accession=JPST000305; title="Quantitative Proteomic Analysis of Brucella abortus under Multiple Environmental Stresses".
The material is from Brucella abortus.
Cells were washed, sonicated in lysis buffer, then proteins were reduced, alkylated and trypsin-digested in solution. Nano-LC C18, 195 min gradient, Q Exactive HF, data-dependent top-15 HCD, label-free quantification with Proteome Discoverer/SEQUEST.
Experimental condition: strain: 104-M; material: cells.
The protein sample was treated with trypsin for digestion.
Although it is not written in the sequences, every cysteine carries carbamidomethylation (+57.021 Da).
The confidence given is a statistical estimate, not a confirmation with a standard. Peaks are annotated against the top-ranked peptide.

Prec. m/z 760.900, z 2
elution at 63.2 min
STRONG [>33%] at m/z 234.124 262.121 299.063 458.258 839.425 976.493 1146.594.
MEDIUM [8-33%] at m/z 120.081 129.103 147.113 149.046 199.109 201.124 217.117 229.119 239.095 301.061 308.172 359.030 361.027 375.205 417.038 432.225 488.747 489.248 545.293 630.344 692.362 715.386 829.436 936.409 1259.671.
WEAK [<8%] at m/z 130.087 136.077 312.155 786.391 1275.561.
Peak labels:
147.113  y1
458.258  y4
545.293  y5
692.362  y6
839.425  y7
1146.594  y10
262.121  b2
375.205  b3
432.225  b4
829.436  b7
976.493  b8
488.747  b8²⁺
1259.671  b11
630.344  b11²⁺
129.103  y1-H2O
130.087  y1-NH3
234.124  a2
308.172  int GIH
312.155  int PVD
120.081  imm. F
489.248  b8²⁺ iso1
Best hit: NFIGIHFFSPVDK (99%)
Modifications: none
Monoisotopic mass: 1519.7823 Da
Share of listed intensity explained: 70%
Bond coverage: 9 of 12
Organism: Brucella abortus
Residues whose order the peaks leave open: N1-F2, I5-H6, P10-V11